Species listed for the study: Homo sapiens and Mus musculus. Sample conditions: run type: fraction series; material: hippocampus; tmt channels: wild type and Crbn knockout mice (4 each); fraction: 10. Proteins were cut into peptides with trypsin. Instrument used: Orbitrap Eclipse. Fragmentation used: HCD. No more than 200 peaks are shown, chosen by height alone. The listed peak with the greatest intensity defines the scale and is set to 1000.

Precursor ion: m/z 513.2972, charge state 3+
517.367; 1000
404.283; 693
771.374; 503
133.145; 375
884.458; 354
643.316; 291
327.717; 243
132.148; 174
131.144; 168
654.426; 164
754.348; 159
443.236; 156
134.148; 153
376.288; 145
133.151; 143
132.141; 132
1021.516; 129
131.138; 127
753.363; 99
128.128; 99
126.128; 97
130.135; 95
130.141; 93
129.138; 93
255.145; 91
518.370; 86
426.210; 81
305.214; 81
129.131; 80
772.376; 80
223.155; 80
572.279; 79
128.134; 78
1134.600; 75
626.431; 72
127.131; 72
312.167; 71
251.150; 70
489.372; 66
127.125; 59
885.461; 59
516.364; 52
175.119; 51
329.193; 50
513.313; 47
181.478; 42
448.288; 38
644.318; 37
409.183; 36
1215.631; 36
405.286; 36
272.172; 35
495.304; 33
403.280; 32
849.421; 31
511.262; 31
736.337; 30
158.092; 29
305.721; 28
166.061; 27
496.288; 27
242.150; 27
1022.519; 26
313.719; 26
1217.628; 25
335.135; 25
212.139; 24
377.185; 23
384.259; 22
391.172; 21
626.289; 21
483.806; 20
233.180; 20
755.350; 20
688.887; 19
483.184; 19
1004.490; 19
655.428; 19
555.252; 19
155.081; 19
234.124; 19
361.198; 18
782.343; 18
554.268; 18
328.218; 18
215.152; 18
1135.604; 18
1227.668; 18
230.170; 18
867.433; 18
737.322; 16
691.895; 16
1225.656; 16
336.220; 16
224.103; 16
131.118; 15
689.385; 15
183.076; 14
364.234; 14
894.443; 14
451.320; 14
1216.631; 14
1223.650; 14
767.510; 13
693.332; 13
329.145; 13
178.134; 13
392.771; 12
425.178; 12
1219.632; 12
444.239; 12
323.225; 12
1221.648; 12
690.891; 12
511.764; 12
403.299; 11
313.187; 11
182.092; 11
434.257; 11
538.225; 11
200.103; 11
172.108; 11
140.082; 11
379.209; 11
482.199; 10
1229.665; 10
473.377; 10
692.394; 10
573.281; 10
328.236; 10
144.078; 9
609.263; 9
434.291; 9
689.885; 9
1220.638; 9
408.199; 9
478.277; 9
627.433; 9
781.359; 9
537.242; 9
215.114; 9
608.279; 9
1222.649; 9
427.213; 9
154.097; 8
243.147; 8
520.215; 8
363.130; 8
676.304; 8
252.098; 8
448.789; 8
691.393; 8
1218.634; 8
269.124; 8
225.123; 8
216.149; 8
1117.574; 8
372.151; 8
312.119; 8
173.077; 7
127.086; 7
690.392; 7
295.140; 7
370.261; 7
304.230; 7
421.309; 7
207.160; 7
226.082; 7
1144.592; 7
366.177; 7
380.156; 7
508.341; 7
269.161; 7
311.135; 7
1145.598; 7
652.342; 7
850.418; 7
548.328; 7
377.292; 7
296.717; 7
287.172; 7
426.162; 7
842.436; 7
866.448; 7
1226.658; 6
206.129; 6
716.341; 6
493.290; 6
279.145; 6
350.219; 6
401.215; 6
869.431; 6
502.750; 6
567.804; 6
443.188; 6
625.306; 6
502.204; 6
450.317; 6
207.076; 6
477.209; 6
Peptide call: [TMTpro]-VIHIQAENGPR (very strong, 99%)
Mods: a TMTpro tag on the N-terminus
Calculated monoisotopic mass: 1536.8697 Da
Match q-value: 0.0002
Protein: Hyaluronan and proteoglycan link protein 1 (Hapln1, Q9QUP5)
Protein positions: 31-41
Neutral mass: 1536.870 Da
Residues the ladder does not order: none
Fragment matches: tag reporter (126.128); int. GP-CO (127.086); tag reporter (127.125); tag reporter (127.131); tag reporter (128.128); tag reporter (128.134); tag reporter (129.131); tag reporter (129.138); tag reporter (130.135); tag reporter (130.141); tag reporter (131.138); tag reporter (131.144); tag reporter (132.141); tag reporter (132.148); tag reporter (133.145); tag reporter (133.151); tag reporter (134.148); int. GP (155.081); y1-NH3 (158.092); int. QA-CO (172.108); y1 (175.119); int. QA (200.103); int. IH-CO (223.155); int. IQ (242.150); int. IH (251.150); y2-NH3 (255.145); int. NGP (269.124); y2 (272.172); intact tag (305.214); int. QAE-H2O (311.135); y3-NH3 (312.167); int. IQA (313.187); b3++ (327.717); b3++ iso1 (328.218); int. QAE (329.145); y3 (329.193); int. IHI (364.234); int. AENG (372.151); a1 (376.288); y7-H2O++ (377.185); a1 iso1 (377.292); int. HIQ (379.209); b4++ (384.259); b1 (404.283); b1 iso1 (405.286); y4-NH3 (426.210); y4-NH3 iso1 (427.213); int. QAEN (443.188); y4 (443.236); y4 iso1 (444.239); b5++ (448.288); b5++ iso1 (448.789); b6++ (483.806); a2 (489.372); y9-NH3++ (502.750); y9++ (511.262); y9++ iso1 (511.764); b2 (517.367); b2 iso1 (518.370); b7++ (548.328); y5-H2O (554.268); y5-NH3 (555.252); y10++ (567.804); y5 (572.279); y5 iso1 (573.281); y6-H2O (625.306); y6-NH3 (626.289); a3 (626.431); a3 iso1 (627.433); y6 (643.316); y6 iso1 (644.318); b3 (654.426); b3 iso1 (655.428); y7-H2O (753.363); y7-NH3 (754.348); y7-NH3 iso1 (755.350); b4 (767.510); y7 (771.374); y7 iso1 (772.376); y8-H2O (866.448); y8-NH3 (867.433); y8 (884.458); y8 iso1 (885.461); y9-NH3 (1004.490); y9 (1021.516); y9 iso1 (1022.519); y10-NH3 (1117.574); y10 (1134.600); y10 iso1 (1135.604)